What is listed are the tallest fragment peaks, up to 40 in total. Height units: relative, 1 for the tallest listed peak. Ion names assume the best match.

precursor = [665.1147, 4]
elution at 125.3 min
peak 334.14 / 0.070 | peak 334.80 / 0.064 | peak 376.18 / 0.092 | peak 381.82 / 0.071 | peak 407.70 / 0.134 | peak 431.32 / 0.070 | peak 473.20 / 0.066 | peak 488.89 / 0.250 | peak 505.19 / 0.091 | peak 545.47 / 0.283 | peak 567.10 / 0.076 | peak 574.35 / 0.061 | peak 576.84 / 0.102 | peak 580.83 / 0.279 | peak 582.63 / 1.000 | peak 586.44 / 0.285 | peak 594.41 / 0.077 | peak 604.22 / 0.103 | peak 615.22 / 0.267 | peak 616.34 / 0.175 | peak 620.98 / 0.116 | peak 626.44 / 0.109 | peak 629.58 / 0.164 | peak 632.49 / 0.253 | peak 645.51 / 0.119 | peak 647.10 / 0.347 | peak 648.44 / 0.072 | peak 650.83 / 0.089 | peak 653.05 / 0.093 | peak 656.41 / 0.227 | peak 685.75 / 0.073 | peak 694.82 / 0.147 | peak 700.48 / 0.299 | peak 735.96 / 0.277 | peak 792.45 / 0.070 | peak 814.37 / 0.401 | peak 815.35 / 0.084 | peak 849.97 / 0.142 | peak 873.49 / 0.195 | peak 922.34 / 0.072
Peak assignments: y(1) = 376.18, b(6)-H3PO4^2+ = 381.82, y(5)^2+ = 407.70, b(7)-H3PO4^2+ = 431.32, b(8)-H3PO4^2+ = 488.89, y(2) = 505.19, b(9)-H3PO4^2+ = 545.47, y(11)^3+ = 567.10, b(10)-H3PO4^2+ = 580.83, b(13)-H3PO4^3+ = 582.63, y(3) = 604.22, b(10)^2+ = 629.58, b(11)-H3PO4^2+ = 645.51, b(5)-H3PO4 = 647.10, y(9)^2+ = 735.96, y(10)^2+ = 792.45, y(5) = 814.37, y(5) iso1 = 815.35, y(11)^2+ = 849.97, b(13)-H3PO4^2+ = 873.49
Peptide call: [Acetyl]-S[Phospho]RELHDVDLAEVK[TMT6plex]PLVEK[TMT6plex]
Probability correct: 0.99
PTMs: acetylation on the N-terminus, phosphorylation on S1, a TMT 6/10/11-plex tag on K13 and a TMT 6/10/11-plex tag on K18
Formula: C109[13C]8H196N27[15N]2O38P
Precursor error: +2.0 ppm
Matched intensity: 61%
Source protein: Protein NDRG1 (Ndrg1, Q62433)
Residues: 2-19
Organism: Mus musculus
Neutral mass: 2656.430 Da

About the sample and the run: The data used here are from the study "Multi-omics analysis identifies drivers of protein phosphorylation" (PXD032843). The biological source of the sample is Mus musculus. The sample: strain: Collaborative Cross strains (mixed in multiplex); material: liver; treatment: fasted 6 hours; extract: Fe-NTA phosphopeptide enrichment; multiplexed samples: male and female mice of 58 Collaborative Cross strains plus pooled reference. Digest: trypsin. The fragments were produced by CID. The fragment scans are low resolution (about ±0.5 m/z).